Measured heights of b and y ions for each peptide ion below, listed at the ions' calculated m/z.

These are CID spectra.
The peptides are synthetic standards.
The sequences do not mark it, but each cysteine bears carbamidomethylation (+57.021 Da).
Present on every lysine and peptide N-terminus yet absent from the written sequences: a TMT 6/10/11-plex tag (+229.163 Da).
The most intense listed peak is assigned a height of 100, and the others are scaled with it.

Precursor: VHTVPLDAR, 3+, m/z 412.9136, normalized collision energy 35
233.652 2 b2++
246.156 55 y2
284.176 17 b3++
286.164 71 y5++
333.710 51 b4++
335.698 2 y6++
361.183 3 y3
466.298 5 b2
474.267 2 y4
496.292 41 b7++
567.345 5 b3
571.320 100 y5
666.414 29 b4
670.388 1 y6

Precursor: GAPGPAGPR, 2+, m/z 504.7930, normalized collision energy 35
175.119 10 y1
249.145 2 y5++
272.172 7 y2
287.192 28 b1
326.182 3 y7++
329.193 10 y3
358.229 83 b2
361.701 2 y8++
400.230 8 y4
455.282 4 b3
497.283 9 y5
512.303 26 b4
554.305 9 y6
609.356 4 b5
651.357 100 y7
680.393 68 b6
722.394 15 y8
737.414 63 b7
834.467 6 b8

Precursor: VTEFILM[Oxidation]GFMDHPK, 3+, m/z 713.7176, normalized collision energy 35
305.697 12 y3++
376.276 19 y1
473.328 100 y2
559.329 6 b3
604.294 6 y8++
610.387 19 y3
706.397 6 b4
725.414 6 y4
819.481 38 b5
833.912 31 b12++
856.455 12 y5
905.957 6 y13++
932.565 19 b6
1060.545 6 y7
1529.758 6 b11

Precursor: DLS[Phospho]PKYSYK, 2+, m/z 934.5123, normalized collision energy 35
345.197 14 b1
376.276 8 y1
458.281 6 b2
539.339 6 y2
540.299 1 b5++
622.376 30 y6++
625.280 1 b3
626.371 14 y3
705.875 3 y7++
722.332 3 b4
746.878 6 b8++
762.417 20 y8++
789.434 13 y4
1079.590 4 b5
1146.692 2 y5
1242.654 12 b6
1243.745 100 y6
1410.743 2 y7
1492.749 2 b8
1523.828 7 y8

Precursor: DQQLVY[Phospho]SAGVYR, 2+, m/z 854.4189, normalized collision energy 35
338.182 31 y2
345.197 100 b1
437.251 11 y3
473.256 45 b2
494.272 35 y4
554.265 2 y9++
565.309 26 y5
601.314 76 b3
618.295 2 y10++
652.341 35 y6
682.324 1 y11++
714.398 73 b4
813.467 100 b5
895.371 59 y7
994.439 57 y8
1056.496 33 b6
1107.523 62 y9
1143.528 10 b7
1214.566 18 b8
1235.582 3 y10
1271.587 25 b9
1363.641 9 y11
1370.656 42 b10
1533.719 28 b11

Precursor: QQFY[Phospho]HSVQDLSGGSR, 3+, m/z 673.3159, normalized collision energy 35
262.151 2 y2
288.659 5 y6++
319.172 3 y3
346.172 3 y7++
358.229 10 b1
376.194 40 y4
410.201 2 y8++
459.736 3 y9++
463.226 38 y5
486.287 10 b2
503.252 5 y10++
507.226 48 b5++
550.742 91 b6++
571.781 29 y11++
576.310 76 y6
600.276 32 b7++
633.356 59 b3
664.305 87 b8++
691.337 45 y7
693.296 6 y12++
721.819 100 b9++
766.830 4 y13++
778.361 14 b10++
819.396 80 y8
821.877 16 b11++
830.859 5 y14++
850.388 2 b12++
876.385 42 b4
878.898 8 b13++
918.464 38 y9
922.414 7 b14++
1005.496 47 y10
1013.444 11 b5
1100.476 1 b6
1142.555 3 y11
1199.545 5 b7

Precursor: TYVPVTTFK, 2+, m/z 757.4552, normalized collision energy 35
376.276 14 y1
412.758 5 y5++
461.284 2 y6++
523.344 11 y2
592.350 2 y8++
593.350 39 b3
624.392 11 y3
690.402 4 b4
725.440 44 y4
789.471 9 b5
824.508 5 y5
890.518 7 b6
921.561 100 y6
991.566 4 b7
1138.635 4 b8